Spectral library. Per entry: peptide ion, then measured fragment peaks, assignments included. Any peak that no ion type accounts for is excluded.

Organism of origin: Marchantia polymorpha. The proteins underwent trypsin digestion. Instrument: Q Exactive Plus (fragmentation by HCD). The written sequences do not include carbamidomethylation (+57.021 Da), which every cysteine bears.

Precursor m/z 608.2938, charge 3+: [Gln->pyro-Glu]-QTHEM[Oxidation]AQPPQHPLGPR
1. 101.071   0.11 = imm Q
2. 102.055   0.16 = imm E
3. 110.071   0.66 = imm H
4. 175.119   0.16 = y(1)
5. 226.119   0.10 = internal-QP
6. 240.094   0.10 = b(4) 2+
7. 267.107   0.20 = internal-HE
8. 350.144   0.24 = b(3)
9. 451.252   0.10 = y(8) 2+
10. 460.229   0.10 = internal-PPQH
11. 479.186   0.20 = b(4)
12. 499.779   1.00 = y(9) 2+
13. 539.328   0.78 = y(5)
14. 555.296   0.15 = y(10)-NH3 2+
15. 586.960   0.48 = parent-CH4SO 3+
16. 626.219   0.13 = b(5)
17. 676.385   0.15 = y(6)
18. 697.259   0.14 = b(6)
19. 761.316   0.22 = b(7)-CH4SO
20. 825.322   0.42 = b(7)
21. 901.490   0.24 = y(8)
22. 998.542   0.20 = y(9)
Chance of being right: 0.99

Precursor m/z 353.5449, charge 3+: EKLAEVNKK
1. 102.055   0.36 = a(1)
2. 129.102   1.00 = y(1)-H2O
3. 130.086   0.11 = y(1)-NH3
4. 147.113   0.18 = y(1)
5. 157.133   0.07 = internal-LA-CO
6. 185.128   0.07 = internal-LA
7. 240.134   0.33 = b(2)-H2O
8. 243.146   0.10 = internal-NK
9. 244.663   0.08 = y(4) 2+
10. 275.207   0.10 = y(2)
11. 300.180   0.07 = y(5)-H2O 2+
12. 344.702   0.08 = y(6) 2+
13. 347.542   0.23 = parent-H2O 3+
14. 372.224   0.09 = y(3)-NH3
15. 389.250   0.27 = y(3)
16. 401.243   0.06 = y(7) 2+
17. 424.255   0.22 = b(4)-H2O
18. 488.319   0.15 = y(4)
19. 553.296   0.07 = b(5)-H2O
20. 617.361   0.10 = y(5)
21. 688.401   0.09 = y(6)
Chance of being right: 0.99

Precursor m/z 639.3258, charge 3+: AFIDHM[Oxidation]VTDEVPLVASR
1. 102.055   0.09 = imm E
2. 110.071   0.04 = imm H
3. 120.081   0.18 = imm F
4. 175.119   0.09 = y(1)
5. 183.149   0.16 = internal-PL-CO
6. 191.118   0.12 = a(2)
7. 197.128   0.05 = internal-VP
8. 201.123   0.04 = internal-VT
9. 211.144   0.15 = internal-PL
10. 217.081   0.04 = internal-TD
11. 219.113   0.07 = b(2)
12. 245.076   0.06 = internal-DE
13. 310.210   0.04 = internal-VPL
14. 321.700   0.45 = y(6) 2+
15. 333.188   0.09 = y(3)
16. 346.124   0.04 = internal-TDE
17. 432.256   0.26 = y(4)
18. 523.734   0.05 = b(9) 2+
19. 545.341   0.15 = y(5)
20. 566.268   0.04 = b(5)-H2O
21. 588.253   0.05 = b(10) 2+
22. 642.392   1.00 = y(6)
23. 667.321   0.04 = b(6)-CH4SO
24. 731.312   0.06 = b(6)
25. 830.382   0.08 = b(7)
26. 1046.463   0.08 = b(9)
27. 1111.503   0.07 = b(10)-CH4SO
28. 1175.501   0.22 = b(10)
29. 1210.568   0.03 = b(11)-CH4SO
30. 1274.559   0.05 = b(11)
Chance of being right: 0.99

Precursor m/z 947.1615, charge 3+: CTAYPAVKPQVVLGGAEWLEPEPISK
1. 129.102   0.12 = y(1)-H2O
2. 133.043   0.12 = a(1)
3. 136.076   0.07 = imm Y
4. 159.091   0.15 = imm W
5. 169.097   0.13 = internal-PA
6. 228.170   0.07 = internal-VK
7. 234.090   0.12 = a(2)
8. 234.144   0.16 = y(2)
9. 244.074   0.16 = b(2)-H2O
10. 262.085   0.34 = b(2)
11. 268.165   0.18 = internal-PAV
12. 315.111   0.49 = b(3)-H2O
13. 325.186   0.07 = internal-PQV
14. 333.122   1.00 = b(3)
15. 396.260   0.16 = internal-PAVK
16. 444.280   0.47 = y(4)
17. 468.190   0.31 = a(4)
18. 496.185   0.32 = b(4)
19. 670.376   0.74 = y(6)
20. 763.342   0.11 = b(7)
21. 781.409   0.16 = y(7)-H2O
22. 799.418   0.28 = y(7)
23. 912.502   0.24 = y(8)
24. 1098.581   0.21 = y(9)
25. 1172.647   0.49 = y(22) 2+
26. 1227.625   0.13 = y(10)
27. 1355.681   0.09 = y(12)
28. 1412.700   0.27 = y(13)
29. 1525.791   0.11 = y(14)
30. 1949.046   0.12 = y(18)
Chance of being right: 0.99

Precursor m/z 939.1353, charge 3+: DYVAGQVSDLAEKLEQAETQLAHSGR
1. 143.117   0.13 = internal-VA-CO
2. 171.112   0.26 = internal-VA
3. 251.101   0.51 = a(2)
4. 279.096   1.00 = b(2)
5. 300.154   0.34 = internal-DLA
6. 319.172   0.11 = y(3)
7. 378.164   0.58 = b(3)
8. 449.201   0.18 = b(4)
9. 456.229   0.14 = y(4)
10. 527.265   0.14 = y(5)
11. 634.279   0.10 = b(6)
12. 733.344   0.11 = b(7)
13. 813.407   0.17 = y(23) 3+
14. 846.433   0.19 = y(24) 3+
15. 869.457   0.13 = y(8)
16. 884.450   0.10 = y(16) 2+
17. 940.989   0.14 = y(17) 2+
18. 998.502   0.20 = y(9)
19. 1042.022   0.63 = y(19) 2+
20. 1069.523   0.11 = y(10)
21. 1091.554   0.46 = y(20) 2+
22. 1147.072   0.10 = y(21)-NH3 2+
23. 1155.583   0.12 = y(21) 2+
24. 1184.095   0.69 = y(22) 2+
25. 1197.599   0.09 = y(11)
26. 1211.114   0.12 = y(23)-NH3 2+
27. 1219.617   0.85 = y(23) 2+
28. 1269.142   0.10 = y(24) 2+
Chance of being right: 0.99